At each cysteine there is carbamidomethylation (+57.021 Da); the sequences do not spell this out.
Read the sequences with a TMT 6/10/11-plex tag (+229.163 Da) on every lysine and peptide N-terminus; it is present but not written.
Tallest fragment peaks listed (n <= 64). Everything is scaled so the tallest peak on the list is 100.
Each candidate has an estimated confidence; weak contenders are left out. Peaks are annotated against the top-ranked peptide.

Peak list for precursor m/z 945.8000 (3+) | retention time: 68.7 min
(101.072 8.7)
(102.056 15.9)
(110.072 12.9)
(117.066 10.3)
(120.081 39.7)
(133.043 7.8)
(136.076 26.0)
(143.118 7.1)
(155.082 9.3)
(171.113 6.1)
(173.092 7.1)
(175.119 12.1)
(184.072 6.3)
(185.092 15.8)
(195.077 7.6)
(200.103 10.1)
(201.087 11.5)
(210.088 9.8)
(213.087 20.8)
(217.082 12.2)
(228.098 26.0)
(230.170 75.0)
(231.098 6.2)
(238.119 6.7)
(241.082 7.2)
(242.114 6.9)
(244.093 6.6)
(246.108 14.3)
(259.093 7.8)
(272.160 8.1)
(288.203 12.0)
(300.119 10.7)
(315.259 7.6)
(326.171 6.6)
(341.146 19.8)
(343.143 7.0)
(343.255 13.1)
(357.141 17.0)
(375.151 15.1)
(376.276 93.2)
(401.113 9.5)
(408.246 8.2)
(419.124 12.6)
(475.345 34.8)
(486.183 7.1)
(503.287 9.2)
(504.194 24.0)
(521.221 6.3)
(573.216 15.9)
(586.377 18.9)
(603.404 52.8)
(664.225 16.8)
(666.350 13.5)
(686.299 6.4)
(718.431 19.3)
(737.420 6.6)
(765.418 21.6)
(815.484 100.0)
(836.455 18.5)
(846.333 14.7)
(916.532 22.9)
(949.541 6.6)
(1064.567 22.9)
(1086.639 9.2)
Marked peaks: {"y1": 175.119, "b1": 343.255, "b2": 503.287, "b3": 666.350, "b4": 765.418, "b5": 836.455, "b6": 949.541, "b7": 1064.567, "a1": 315.259, "a4": 737.420, "imm. Q": 101.072, "imm. E": 102.056, "imm. F": 120.081, "imm. C(cam)": 133.043, "imm. Y": 136.076, "cleaved tag": 230.170}
Proposed peptide: LCYVALDFEQEM[+15.9949]VTAAASSSLER
Certainty: 90%
Alternatives: none found
Mods: oxidation on M12
Elemental formula: C119[13C]4H196N29[15N]O42S2
Calculated monoisotopic mass: 2834.3669 Da
Bonds covered: 8 of 22
From protein: Beta-actin-like protein 2 (Actbl2, Q8BFZ3)
Species: Mus musculus
Measured neutral mass: 2834.378 Da
Stretches of unproven order: F8-E22

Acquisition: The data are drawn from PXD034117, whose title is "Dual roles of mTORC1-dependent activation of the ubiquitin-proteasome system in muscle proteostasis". Derived from Mus musculus. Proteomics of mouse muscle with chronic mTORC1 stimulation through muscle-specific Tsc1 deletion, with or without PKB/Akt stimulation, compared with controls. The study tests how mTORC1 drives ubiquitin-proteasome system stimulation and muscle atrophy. Protease used: trypsin. Recorded on Q Exactive HF.